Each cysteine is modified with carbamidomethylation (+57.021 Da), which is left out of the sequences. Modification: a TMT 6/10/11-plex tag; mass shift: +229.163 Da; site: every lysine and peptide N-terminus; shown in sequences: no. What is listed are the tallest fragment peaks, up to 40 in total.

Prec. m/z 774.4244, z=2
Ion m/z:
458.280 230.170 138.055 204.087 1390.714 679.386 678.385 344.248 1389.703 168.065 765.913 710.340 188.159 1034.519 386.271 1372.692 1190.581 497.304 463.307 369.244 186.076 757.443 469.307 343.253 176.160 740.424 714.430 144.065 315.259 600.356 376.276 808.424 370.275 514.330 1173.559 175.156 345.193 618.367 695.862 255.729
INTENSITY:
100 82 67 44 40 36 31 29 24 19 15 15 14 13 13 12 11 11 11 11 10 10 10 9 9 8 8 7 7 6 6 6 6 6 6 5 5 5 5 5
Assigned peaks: 230.170: cleaved tag, 376.276: y1, 386.271: b1, 463.307: y2, 497.304: b2-NH3, 514.330: b2, 679.386: y4, 740.424: b4, 765.913: p-NH3++, 808.424: y5, 1034.519: y7
Candidate: RQPEESESK
Confidence: 99%
Modified residues: only the fixed ones
Calculated monoisotopic mass: 1546.8357 Da
Bonds covered: 6 of 8
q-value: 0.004
Protein's organism: Homo sapiens
Residues whose order the peaks leave open: P3-E4, S6-E7

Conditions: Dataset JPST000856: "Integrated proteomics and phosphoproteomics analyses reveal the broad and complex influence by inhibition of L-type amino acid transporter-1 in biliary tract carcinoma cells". Species: Homo sapiens. Digest: trypsin. Measurements were performed with Q Exactive as the instrument.